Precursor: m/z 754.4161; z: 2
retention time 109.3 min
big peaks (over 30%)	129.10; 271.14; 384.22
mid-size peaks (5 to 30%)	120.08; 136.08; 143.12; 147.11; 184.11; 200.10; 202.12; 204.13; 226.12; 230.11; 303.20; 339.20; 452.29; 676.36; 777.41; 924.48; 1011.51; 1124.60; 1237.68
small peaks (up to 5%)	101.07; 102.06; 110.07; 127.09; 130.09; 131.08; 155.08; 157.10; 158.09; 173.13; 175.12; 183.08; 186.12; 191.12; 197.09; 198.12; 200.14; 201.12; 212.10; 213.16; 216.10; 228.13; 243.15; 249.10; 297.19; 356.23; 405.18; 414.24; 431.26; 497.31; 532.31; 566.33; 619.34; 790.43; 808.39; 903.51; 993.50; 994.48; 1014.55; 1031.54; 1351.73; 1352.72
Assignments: {"147.11": "y1", "204.13": "y2", "303.20": "y3", "431.26": "y4", "532.31": "y5", "619.34": "y6", "676.36": "y7", "777.41": "y8", "924.48": "y9", "1011.51": "y10", "1124.60": "y11", "1237.68": "y12", "1351.73": "y13", "157.10": "b1", "271.14": "b2", "384.22": "b3", "497.31": "b4", "130.09": "y1-NH3", "186.12": "y2-H2O", "414.24": "y4-NH3", "993.50": "y10-H2O", "994.48": "y10-NH3", "566.33": "b5-H2O", "129.10": "a1", "243.15": "a2", "356.23": "a3", "173.13": "internal-LS-CO", "200.14": "internal-NL-CO", "201.12": "internal-LS", "202.12": "internal-TQ-CO", "212.10": "internal-TQ-H2O", "228.13": "internal-NL", "230.11": "internal-TQ", "101.07": "imm. Q", "120.08": "imm. F"}
Candidate: [Carbamidomethyl]-VNLLSFTGSTQVGK, 90%
PTMs: carbamidomethylation on the N-terminus | Chemical formula: C66H110N18O22 | Error: +8.9 ppm | Explained intensity: 74% | Cleavages seen: 13 of 13 | From protein: Alpha-aminoadipic semialdehyde dehydrogenase (ALDH7A1, P49419) | Location: 267-280 | Observed mass: 1506.818 Da

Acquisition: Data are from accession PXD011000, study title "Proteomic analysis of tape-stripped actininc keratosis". Species of origin: Homo sapiens. The study evaluates tape stripping of the stratum corneum as a non-invasive way to profile the skin proteome in actinic keratosis. Tape strips from lesional and normal skin of five patients were analysed by label-free LC-MS/MS, each in two technical replicate injections. Experimental condition: material: skin stratum corneum (tape strip); clinical group: actinic keratosis lesion. The protein sample was treated with trypsin for digestion. The measurements used Q Exactive as the mass spectrometer and HCD for fragmentation.